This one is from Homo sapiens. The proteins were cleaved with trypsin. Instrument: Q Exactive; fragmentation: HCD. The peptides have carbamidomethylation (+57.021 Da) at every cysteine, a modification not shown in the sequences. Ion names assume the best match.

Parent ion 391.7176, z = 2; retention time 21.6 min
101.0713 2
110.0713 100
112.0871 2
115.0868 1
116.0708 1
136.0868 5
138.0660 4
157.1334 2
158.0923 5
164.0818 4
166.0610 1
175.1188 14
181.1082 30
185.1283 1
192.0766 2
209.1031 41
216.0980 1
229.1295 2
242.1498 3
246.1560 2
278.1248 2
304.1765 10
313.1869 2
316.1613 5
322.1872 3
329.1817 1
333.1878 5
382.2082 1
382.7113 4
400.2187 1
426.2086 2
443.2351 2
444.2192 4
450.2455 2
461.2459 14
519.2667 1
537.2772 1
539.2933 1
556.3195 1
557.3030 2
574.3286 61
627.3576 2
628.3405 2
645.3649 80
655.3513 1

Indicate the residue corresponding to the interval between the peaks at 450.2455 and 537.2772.
For a gap of 87.0317, the match is serine (S), with residue mass 87.0320.

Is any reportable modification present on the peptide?
No, there is none to report.

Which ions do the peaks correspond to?
  101.0713 imm. Q
  110.0713 imm. H
  112.0871 imm. R-NH3
  157.1334 int. AL-CO
  158.0923 y1-NH3
  175.1188 y1
  181.1082 a2
  185.1283 int. AL
  209.1031 b2
  216.0980 int. QS
  229.1295 y2-NH3
  242.1498 int. LQ
  246.1560 y2
  304.1765 b3-H2O
  313.1869 int. ALQ
  316.1613 y3-NH3
  322.1872 b3
  329.1817 int. LQS
  333.1878 y3
  382.7113 prec-H2O++
  400.2187 int. ALQS
  443.2351 y4-H2O
  444.2192 y4-NH3
  450.2455 b4
  461.2459 y4
  519.2667 b5-H2O
  537.2772 b5
  556.3195 y5-H2O
  557.3030 y5-NH3
  574.3286 y5
  627.3576 y6-H2O
  628.3405 y6-NH3
  645.3649 y6

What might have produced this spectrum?
* HALQSAR (99%)

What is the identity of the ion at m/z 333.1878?
The ion y3 gives the peak at m/z 333.1878; it corresponds to the last 3 residues (SAR), charge 1+.

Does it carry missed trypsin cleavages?
There are none.